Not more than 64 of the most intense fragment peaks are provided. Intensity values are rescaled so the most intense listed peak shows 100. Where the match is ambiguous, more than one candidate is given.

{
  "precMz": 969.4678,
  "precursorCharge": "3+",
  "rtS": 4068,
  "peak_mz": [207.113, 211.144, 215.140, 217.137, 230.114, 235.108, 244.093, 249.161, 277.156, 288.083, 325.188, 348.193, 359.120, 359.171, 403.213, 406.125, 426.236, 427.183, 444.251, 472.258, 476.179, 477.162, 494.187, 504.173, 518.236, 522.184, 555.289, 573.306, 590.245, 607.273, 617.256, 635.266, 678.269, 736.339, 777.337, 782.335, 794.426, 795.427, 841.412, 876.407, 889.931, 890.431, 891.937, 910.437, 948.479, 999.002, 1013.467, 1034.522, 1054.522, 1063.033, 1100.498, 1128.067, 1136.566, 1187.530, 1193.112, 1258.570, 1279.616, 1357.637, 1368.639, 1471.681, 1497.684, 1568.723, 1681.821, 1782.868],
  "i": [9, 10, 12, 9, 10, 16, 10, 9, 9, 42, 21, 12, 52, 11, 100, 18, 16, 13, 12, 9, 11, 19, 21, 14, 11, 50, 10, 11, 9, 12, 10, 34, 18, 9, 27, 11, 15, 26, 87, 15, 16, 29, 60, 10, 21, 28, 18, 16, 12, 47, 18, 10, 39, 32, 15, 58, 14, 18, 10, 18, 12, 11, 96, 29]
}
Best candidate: DGDAYLFGATITPLNVASSHVVC[Carbamidomethyl]DPMR
Est. probability: 99%
Mods: carbamidomethylation on C23
Elemental formula: C126H196N34O41S2
Precursor mass error: +2.6 ppm
Matched intensity: 81%
Protein: SsrA-binding protein (smpB, Q7N1U1)
Order not shown by the fragments: D1-D3, P13-L14, P25-R27
Fragment annotation: 403.21 [y3] | 518.24 [y4] | 678.27 [y5] | 777.34 [y6] | 876.41 [y7] | 1013.47 [y8] | 1100.50 [y9] | 1187.53 [y10] | 1258.57 [y11] | 1357.64 [y12] | 1471.68 [y13] | 736.34 [y13²⁺] | 1681.82 [y15] | 841.41 [y15²⁺] | 1782.87 [y16] | 891.94 [y16²⁺] | 948.48 [y17²⁺] | 999.00 [y18²⁺] | 1034.52 [y19²⁺] | 1063.03 [y20²⁺] | 1136.57 [y21²⁺] | 1193.11 [y22²⁺] | 288.08 [b3] | 359.12 [b4] | 522.18 [b5] | 635.27 [b6] | 782.34 [b7] | 1054.52 [y20-NH3²⁺] | 504.17 [b5-H2O] | 617.26 [b6-H2O] | 494.19 [a5] | 607.27 [a6] | 207.11 [int. AY-CO] | 211.14 [int. PL] | 215.14 [int. TI] | 230.11 [int. GAT] | 235.11 [int. AY] | 244.09 [int. GDA] | 249.16 [int. YL-CO] | 277.16 [int. YL] | 325.19 [int. PLN] | 348.19 [int. AYL] | 359.17 [int. VVC[Carbamidomethyl]] | 426.24 [int. TPLN]

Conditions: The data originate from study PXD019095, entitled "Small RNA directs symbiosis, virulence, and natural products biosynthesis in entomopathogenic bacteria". Biological source: Photorhabdus laumondii. Digestion enzyme: trypsin. MS/MS acquired on Q Exactive.